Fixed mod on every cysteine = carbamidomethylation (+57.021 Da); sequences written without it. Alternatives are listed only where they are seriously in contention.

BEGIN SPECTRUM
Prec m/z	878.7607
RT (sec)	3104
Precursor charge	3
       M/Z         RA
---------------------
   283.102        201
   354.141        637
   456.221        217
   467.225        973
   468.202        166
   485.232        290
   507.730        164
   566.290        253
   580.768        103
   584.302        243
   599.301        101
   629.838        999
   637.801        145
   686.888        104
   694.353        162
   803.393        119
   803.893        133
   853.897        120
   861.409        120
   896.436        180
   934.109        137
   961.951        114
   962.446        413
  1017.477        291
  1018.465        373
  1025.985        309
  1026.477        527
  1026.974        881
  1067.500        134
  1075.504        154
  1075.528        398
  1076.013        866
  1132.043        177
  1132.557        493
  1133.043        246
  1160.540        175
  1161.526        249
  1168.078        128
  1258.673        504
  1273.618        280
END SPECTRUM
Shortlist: no peptide assigned
Precursor neutral mass: 2633.260 Da

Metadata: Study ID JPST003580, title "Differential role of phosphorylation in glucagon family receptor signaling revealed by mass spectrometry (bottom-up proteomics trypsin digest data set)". Organism: Homo sapiens. The sample: strain: FreeStyle 293-F; material: cells; treatment: biotinylated GCGR antagonist; dose: 1 µM; time: 10 min. The enzyme used for digestion was trypsin.